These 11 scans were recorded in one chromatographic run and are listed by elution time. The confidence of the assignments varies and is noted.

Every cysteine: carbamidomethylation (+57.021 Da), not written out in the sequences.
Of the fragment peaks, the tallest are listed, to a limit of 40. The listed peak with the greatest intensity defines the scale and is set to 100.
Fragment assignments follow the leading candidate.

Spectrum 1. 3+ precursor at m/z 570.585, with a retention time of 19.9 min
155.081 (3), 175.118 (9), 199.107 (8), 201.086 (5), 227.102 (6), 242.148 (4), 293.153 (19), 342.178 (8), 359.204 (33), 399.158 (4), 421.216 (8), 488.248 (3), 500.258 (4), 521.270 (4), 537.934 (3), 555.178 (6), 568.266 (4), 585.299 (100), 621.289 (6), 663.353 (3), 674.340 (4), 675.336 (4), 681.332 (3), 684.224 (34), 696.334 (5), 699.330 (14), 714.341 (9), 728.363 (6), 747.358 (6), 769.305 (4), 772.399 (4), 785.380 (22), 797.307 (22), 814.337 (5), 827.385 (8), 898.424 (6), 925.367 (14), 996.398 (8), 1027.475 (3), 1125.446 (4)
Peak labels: 175.118: y1 +R, 359.204: y3 +PS, 488.248: y4 +E, 585.299: y5 +P, 293.153: y5(2+), 714.341: y6 +E, 785.380: y7 +A, 555.178: b5, 684.224: b6 +E, 797.307: b7 +L, 399.158: b7(2+), 925.367: b8 +Q, 996.398: b9 +A, 1125.446: b10 +E, 568.266: y5-17, 696.334: y6-18, 342.178: b4-98, 699.330: b7-98, 827.385: b8-98, 898.424: b9-98, 1027.475: b10-98, 199.107: int(EP-28), 201.086: int(AE), 227.102: int(EP), 242.148: int(LQ)
Match: KGS(ph)SDELQAEPEPSR
Probability correct: 60%
Not ruled out: KGSS(ph)DELQAEPEPSR [40%]

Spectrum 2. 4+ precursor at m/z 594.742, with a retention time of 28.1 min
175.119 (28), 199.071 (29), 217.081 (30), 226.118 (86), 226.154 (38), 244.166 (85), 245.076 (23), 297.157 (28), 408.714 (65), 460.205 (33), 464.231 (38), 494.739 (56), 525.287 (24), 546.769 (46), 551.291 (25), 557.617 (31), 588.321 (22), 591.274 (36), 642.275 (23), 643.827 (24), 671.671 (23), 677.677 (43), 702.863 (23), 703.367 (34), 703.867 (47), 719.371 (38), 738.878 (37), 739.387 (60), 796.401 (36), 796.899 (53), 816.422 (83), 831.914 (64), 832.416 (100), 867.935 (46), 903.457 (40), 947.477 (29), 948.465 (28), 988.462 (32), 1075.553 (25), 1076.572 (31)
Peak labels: 175.119: y1 +R, 591.274: y5, 719.371: y6 +K, 816.422: y7 +P, 408.714: y7(2+), 464.231: y8-18(2+)
Match: EGEEPTVY(ph)SDDEEPKDETAR
Probability correct: 30%
Not ruled out: EGEEPTVYS(ph)DDEEPKDETAR [20%]; EGEEPT(ph)VYSDDEEPKDETAR [10%]; none of these [40%]

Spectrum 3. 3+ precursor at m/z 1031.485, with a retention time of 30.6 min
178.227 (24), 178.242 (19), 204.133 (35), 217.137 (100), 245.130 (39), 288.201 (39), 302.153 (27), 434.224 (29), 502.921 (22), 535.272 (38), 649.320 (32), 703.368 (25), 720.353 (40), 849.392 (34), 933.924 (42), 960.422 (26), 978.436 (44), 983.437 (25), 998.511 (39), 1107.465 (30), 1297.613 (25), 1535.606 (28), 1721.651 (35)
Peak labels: 204.133: y2 +GK, 434.224: y4 +TE, 535.272: y5 +T, 649.320: y6 +N, 720.353: y7 +A, 849.392: y8 +E, 978.436: y9 +E, 1107.465: y10 +E, 960.422: y9-18, 1535.606: y14-18, 1721.651: y16-18, 217.137: int(ML-28), 245.130: int(ML), 302.153: int(MLG)
Match: QQQILLEKKMLGEDSDEEEEANTTEGK
Probability correct: 90%

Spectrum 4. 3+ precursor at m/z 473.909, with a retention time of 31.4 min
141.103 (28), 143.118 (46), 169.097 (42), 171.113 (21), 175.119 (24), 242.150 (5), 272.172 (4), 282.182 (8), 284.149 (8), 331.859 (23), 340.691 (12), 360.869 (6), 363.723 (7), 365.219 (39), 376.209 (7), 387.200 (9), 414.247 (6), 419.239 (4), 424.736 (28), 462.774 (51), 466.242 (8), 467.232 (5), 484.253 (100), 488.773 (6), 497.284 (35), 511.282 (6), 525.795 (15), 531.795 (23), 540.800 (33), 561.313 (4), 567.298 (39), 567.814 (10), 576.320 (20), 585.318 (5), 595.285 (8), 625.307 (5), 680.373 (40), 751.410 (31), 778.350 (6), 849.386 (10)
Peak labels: 175.119: y1 +R, 272.172: y2 +P, 363.723: y7(2+), 414.247: y8(2+) +T, 462.774: y9(2+) +P, 625.307: y12(2+) +ASS(ph), 171.113: b2 +GL, 242.150: b3 +A, 497.284: y10-98(2+), 540.800: y11-98(2+), 576.320: y12-98(2+), 143.118: a2
Match: GLASS(ph)PTGGALRPR
Probability correct: 98%

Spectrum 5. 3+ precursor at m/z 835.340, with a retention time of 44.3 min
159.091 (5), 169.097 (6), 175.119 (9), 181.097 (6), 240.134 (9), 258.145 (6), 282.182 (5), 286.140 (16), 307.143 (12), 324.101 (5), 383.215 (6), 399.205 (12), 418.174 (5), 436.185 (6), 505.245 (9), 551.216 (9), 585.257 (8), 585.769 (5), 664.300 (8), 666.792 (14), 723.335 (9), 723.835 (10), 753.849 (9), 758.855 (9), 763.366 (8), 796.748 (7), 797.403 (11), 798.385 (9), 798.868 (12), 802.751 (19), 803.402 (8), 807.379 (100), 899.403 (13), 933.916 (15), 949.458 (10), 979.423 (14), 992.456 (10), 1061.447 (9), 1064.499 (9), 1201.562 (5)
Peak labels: 175.119: y1 +R, 383.215: y3 +HA, 797.403: y6 +ERE, 399.205: y6(2+), 505.245: y8(2+) +PD, 585.257: y9(2+) +C, 666.792: y10(2+) +Y, 723.335: y11(2+) +L, 758.855: y12(2+) +A, 807.379: y13(2+) +P, 286.140: b3 +GDI, 992.456: y8-17, 798.868: y13-17(2+), 899.403: y15-98(2+), 979.423: y16-98(2+), 258.145: a3, 169.097: int(PA), 282.182: int(PAL), 324.101: int(YC), 723.835: y11(2+) M+1
Match: GDIYCS(ph)DPALYCPDEREHAR
Probability correct: 99%

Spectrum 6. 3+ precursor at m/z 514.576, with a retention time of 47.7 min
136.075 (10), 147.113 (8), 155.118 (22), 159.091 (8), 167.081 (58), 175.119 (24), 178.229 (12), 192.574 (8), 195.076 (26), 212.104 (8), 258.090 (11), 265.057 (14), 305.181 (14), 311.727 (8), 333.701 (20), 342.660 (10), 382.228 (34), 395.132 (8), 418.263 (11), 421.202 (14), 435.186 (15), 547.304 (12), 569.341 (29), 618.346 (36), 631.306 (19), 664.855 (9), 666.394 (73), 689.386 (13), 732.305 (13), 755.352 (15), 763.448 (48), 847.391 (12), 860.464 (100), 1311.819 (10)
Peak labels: 147.113: y1 +K, 305.181: y3 +SA, 418.263: y4 +L, 547.304: y5 +E, 618.346: y6 +A, 689.386: y7 +A, 342.660: b6-98(2+), 755.352: b7-98
Match: (ac)-SEKS(ph)VEAAAELSAK
Probability correct: 70%
Not ruled out: (ac)-S(ph)EKSVEAAAELSAK [25%]

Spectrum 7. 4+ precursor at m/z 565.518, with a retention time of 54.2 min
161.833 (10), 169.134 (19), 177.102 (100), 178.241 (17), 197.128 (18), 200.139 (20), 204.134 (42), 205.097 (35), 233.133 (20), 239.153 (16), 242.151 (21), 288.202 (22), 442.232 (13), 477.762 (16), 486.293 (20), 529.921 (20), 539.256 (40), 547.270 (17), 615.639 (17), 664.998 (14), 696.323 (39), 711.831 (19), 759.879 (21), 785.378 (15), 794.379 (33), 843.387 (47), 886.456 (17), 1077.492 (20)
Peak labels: 204.134: y2 +GK, 696.323: y6, 843.387: y7 +F, 1077.492: y9 +PH, 539.256: y9(2+), 759.879: y13(2+), 205.097: b2 +GF, 794.379: y14-98(2+), 177.102: a2, 242.151: int(LQ), 442.232: int(PSKE)
Match: GFLQKS(ph)PSKEPHFTDFEGK
Probability correct: 65%
Not ruled out: GFLQKSPS(ph)KEPHFTDFEGK [20%]

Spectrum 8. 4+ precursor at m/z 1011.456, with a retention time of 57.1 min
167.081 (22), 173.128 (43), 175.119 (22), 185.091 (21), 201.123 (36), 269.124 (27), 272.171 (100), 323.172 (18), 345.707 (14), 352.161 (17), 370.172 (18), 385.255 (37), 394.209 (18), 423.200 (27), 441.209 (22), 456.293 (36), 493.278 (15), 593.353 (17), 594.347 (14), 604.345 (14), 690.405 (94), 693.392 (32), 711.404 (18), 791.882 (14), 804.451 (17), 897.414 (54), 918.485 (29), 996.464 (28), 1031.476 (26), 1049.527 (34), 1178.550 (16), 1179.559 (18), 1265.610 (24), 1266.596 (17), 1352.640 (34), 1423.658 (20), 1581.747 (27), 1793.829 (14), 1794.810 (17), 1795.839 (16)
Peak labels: 175.119: y1 +R, 272.171: y2 +P, 385.255: y3 +I, 456.293: y4 +A, 593.353: y5 +H, 690.405: y6 +P, 345.707: y6(2+), 804.451: y7 +N, 918.485: y8 +N, 1049.527: y9 +M, 1265.610: y11 +SE, 1352.640: y12 +S, 1423.658: y13 +A, 1581.747: y15 +GT, 1793.829: y17 +PD, 897.414: y17(2+), 996.464: y19(2+) +PT, 201.123: b2 +TV, 711.404: b8, 394.209: y7-17(2+), 1031.476: y20-17(2+), 1794.810: y36-98(2+), 693.392: b8-18, 173.128: a2, 167.081: int(PS-18), 185.091: int(PS), 269.124: int(PGN), 370.172: int(PGNT), 441.209: int(PGNTA)
Match: TVVGPSVAPGNTAPS(ph)PSS(ph)PTSPTPDGTASSEMNNPHAIPR
Probability correct: 20%
Not ruled out: TVVGPSVAPGNTAPS(ph)PSSPTS(ph)PTPDGTASSEMNNPHAIPR [20%]; TVVGPSVAPGNTAPSPSS(ph)PTS(ph)PTPDGTASSEMNNPHAIPR [15%]; TVVGPSVAPGNTAPS(ph)PS(ph)SPTSPTPDGTASSEMNNPHAIPR [5%]; none of these [40%]

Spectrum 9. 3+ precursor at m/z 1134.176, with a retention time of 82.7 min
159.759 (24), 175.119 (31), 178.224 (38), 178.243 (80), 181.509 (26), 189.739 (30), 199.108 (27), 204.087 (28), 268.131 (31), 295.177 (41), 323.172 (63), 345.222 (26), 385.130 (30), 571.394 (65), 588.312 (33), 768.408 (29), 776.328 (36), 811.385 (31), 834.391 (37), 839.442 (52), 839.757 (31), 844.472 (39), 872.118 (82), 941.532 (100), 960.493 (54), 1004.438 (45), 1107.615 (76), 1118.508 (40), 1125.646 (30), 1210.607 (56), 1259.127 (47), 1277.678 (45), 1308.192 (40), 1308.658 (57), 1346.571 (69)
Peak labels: 175.119: y1 +R, 345.222: y3 +GL, 571.394: y5 +LL, 844.472: y8 +SAD, 941.532: y9 +P, 776.328: b7, 1004.438: b19(2+), 1107.615: y11-98
Match: RDTSSNDINGGVEPT(ph)PSTVSTPS(ph)PSADLLGLR
Probability correct: 25%
Not ruled out: RDTSSNDINGGVEPTPSTVST(ph)PS(ph)PSADLLGLR [25%]; RDTSSNDINGGVEPTPSTVS(ph)TPS(ph)PSADLLGLR [10%]; RDTSSNDINGGVEPTPS(ph)TVSTPS(ph)PSADLLGLR [10%]; none of these [30%]

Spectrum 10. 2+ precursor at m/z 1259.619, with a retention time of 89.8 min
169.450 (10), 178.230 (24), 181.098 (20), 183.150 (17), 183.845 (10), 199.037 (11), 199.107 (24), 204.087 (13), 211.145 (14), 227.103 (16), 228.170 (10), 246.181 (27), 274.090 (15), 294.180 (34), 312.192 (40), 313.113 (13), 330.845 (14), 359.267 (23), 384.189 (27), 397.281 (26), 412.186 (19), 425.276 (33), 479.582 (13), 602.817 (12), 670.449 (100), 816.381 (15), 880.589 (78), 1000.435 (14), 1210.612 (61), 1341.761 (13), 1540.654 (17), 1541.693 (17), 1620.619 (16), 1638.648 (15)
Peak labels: 246.181: y2 +VK, 359.267: y3 +I, 670.449: y6 +PTI, 880.589: y8 +PI, 1341.761: y12, 313.113: b3 +(pyro)-QSN, 412.186: b4 +V, 1638.648: b14, 228.170: y2-18, 1540.654: b14-98, 1620.619: b14-18, 384.189: a4, 1210.612: p-98(2+), 181.098: int(PT-18), 183.150: int(IP-28), 199.107: int(PT), 211.145: int(IP), 227.103: int(PE), 294.180: int(IPT-18), 312.192: int(IPT), 425.276: int(IPTI)
Match: (pyro)-QSNVEDS(ph)PEKTCSIPIPTIIVK
Probability correct: 70%
Not ruled out: (pyro)-QSNVEDSPEKT(ph)CSIPIPTIIVK [10%]; (pyro)-QSNVEDSPEKTCS(ph)IPIPTIIVK [5%]

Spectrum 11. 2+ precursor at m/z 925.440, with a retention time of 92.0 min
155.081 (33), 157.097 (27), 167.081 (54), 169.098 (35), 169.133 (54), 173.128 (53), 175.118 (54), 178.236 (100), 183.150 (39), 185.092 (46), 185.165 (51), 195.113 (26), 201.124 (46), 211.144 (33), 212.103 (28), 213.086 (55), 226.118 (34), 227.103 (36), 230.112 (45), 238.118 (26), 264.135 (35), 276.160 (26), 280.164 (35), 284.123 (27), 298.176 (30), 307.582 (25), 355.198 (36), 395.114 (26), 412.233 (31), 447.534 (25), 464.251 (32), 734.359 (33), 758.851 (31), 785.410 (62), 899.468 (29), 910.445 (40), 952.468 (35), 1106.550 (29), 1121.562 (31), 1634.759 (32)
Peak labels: 175.118: y1 +R, 211.144: b2 +LP, 298.176: b3 +S, 355.198: b4 +G, 280.164: b3-18, 183.150: a2
Match: LPSGSGPAS(ph)PTTGSAVDIR
Probability correct: 30%
Not ruled out: LPSGSGPASPTTGS(ph)AVDIR [10%]; LPSGSGPASPTT(ph)GSAVDIR [5%]; LPSGSGPASPT(ph)TGSAVDIR [5%]; none of these [50%]

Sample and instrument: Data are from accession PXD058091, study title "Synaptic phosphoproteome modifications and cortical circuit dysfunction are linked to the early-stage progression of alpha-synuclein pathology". Organism: Mus musculus. Sample conditions: strain: C57; material: sensorimotor cortex homogenate; treatment: alpha-synuclein preformed fibrils; time: 3 months post-injection; extract: phosphopeptide enrichment (PolyMAC). Proteolytic enzyme: trypsin. How were the spectra acquired? On Orbitrap Fusion Lumos, using HCD.